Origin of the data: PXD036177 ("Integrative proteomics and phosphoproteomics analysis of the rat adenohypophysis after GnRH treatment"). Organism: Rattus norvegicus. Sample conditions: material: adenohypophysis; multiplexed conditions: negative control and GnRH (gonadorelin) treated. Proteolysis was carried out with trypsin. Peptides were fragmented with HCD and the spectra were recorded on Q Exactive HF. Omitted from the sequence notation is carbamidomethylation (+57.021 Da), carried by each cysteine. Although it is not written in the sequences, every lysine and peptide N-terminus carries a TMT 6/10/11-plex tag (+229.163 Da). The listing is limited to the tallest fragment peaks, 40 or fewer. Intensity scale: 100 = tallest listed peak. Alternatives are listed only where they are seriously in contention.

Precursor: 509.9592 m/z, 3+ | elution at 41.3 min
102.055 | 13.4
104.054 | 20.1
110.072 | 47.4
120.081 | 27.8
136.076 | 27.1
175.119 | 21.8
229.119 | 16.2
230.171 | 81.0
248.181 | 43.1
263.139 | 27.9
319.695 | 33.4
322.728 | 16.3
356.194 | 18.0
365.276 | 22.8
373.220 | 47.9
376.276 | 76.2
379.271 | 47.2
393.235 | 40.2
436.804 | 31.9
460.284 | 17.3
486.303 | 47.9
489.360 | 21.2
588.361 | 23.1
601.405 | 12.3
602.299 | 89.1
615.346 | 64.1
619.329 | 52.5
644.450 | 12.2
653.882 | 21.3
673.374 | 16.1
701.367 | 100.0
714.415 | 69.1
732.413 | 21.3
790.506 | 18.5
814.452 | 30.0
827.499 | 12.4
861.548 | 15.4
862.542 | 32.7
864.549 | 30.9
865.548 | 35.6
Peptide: AN[Deamidated]GEVIVEIPTR
Confidence in the match: probable
Modifications: deamidation on N2; Molecular formula: C64[13C]4H115N16[15N]O22; Mass error: +3.3 ppm; Share of listed intensity explained: 44%
Peaks accounted for: 102.055 [imm. E]; 175.119 [y(1)]; 230.171 [intact tag]; 356.194 [y(3)-NH3]; 373.220 [y(3)]; 486.303 [y(4)]; 602.299 [b(4)]; 615.346 [y(5)]; 673.374 [a(5)]; 701.367 [b(5)]; 714.415 [y(6)]; 814.452 [b(6)]; 827.499 [y(7)]